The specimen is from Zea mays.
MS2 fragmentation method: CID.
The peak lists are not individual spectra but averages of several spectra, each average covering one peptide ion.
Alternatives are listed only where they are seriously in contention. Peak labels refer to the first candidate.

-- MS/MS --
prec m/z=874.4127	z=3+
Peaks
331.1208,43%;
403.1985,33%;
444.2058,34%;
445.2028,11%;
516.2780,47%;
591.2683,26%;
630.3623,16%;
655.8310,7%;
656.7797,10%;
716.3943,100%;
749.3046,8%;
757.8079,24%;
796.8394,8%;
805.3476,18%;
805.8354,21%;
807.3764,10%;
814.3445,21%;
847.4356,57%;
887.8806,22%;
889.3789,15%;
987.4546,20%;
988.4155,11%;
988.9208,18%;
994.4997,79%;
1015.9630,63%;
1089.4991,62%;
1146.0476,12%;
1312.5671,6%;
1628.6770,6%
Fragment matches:
- y3, 403.1985
- y4, 516.2780
- y6, 716.3943
- y7, 847.4356
- y8, 994.4997
- y17^2+, 987.4546
- y18^2+, 1015.9630
- y19^2+, 1089.4991
- y20^2+, 1146.0476
- b3, 331.1208
- b4, 444.2058
- b5, 591.2683
- b12, 1312.5671
- b12^2+, 656.7797
- b14^2+, 757.8079
- b15^2+, 814.3445
- b16^2+, 887.8806
- b14-NH3^2+, 749.3046
- b15-H2O^2+, 805.3476
- b15-NH3^2+, 805.8354
- b18-NH3^2+, 988.4155
- b4 isotope, 445.2028
- b18-NH3^2+ isotope, 988.9208
What it could be:
1. SDQIFGPVHGNC[Carbamidomethyl]DSIFMSLINNR (confident)
Elemental formula: C112H173N33O36S2
Monoisotopic mass: 2620.2162 Da
Share of listed intensity explained: 92%
Cleavages seen: 11 of 22
Order not fixed by the main ion series: S1-Q3, P7-C12, D13-S14, S18-L19, N21-R23